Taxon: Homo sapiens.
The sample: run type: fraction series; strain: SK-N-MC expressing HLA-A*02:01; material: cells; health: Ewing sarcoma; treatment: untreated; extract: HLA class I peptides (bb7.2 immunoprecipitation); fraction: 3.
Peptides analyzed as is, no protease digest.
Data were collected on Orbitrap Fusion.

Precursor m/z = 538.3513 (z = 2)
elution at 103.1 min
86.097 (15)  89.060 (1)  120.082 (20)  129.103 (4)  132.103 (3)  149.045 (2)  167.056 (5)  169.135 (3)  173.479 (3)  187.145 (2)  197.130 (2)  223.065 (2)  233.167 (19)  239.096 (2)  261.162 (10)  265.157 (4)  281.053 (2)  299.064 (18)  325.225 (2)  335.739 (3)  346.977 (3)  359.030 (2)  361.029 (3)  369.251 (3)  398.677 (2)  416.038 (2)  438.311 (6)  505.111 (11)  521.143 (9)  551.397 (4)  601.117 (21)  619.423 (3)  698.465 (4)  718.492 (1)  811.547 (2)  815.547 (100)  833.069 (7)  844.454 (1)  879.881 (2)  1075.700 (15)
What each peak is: 86.097 Imm-L/I | 120.082 Imm-F | 169.135 int(PV-CO) | 197.130 int(PV) | 233.167 a2 | 261.162 b2 | 265.157 y2 | 325.225 int(PVK) | 438.311 int(LPVK) | 551.397 int(PVKLI) | 619.423 y5 | 698.465 b6 | 718.492 y6 | 811.547 b7 | 815.547 y7 | 1075.700 precursor
Peptide: FLPVKLIFV [high]
Cleavages seen: 5 of 8
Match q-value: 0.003
Source protein: Trimeric intracellular cation channel type A (TMEM38A, Q9H6F2)
Stretches of unproven order: F1-L2, K5-L6, F8-V9